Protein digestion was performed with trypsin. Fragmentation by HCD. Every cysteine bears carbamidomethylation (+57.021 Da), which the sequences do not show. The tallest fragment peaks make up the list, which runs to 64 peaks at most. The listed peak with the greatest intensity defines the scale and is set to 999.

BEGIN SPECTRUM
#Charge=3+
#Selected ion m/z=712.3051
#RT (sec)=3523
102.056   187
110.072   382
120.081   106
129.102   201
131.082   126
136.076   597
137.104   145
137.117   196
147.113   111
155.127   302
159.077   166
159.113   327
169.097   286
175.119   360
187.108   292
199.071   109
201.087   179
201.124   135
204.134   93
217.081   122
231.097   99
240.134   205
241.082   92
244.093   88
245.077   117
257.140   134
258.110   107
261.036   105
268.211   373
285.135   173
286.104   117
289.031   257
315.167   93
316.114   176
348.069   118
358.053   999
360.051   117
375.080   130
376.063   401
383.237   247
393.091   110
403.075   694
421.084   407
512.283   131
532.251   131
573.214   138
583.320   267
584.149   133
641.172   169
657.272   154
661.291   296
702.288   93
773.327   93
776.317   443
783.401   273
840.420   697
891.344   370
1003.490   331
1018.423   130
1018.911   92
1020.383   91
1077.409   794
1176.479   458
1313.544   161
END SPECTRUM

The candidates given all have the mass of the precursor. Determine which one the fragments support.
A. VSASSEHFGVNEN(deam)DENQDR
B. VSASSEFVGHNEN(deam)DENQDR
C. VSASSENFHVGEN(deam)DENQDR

C, VSASSENFHVGEN(deam)DENQDR.

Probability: 0.99
Peak assignments: 175.119 y1+, 532.251 y4+, 661.291 y5+, 776.317 y6+, 891.344 y7+, 1020.383 y8+, 1077.409 y9+, 1176.479 y10+, 1313.544 y11+, 657.272 y11++, 1018.423 y18++, 187.108 b2+, 169.097 b2-H2O+, 240.134 b3-H2O+, 159.113 a2+, 102.056 Imm-E, 110.072 Imm-H, 120.081 Imm-F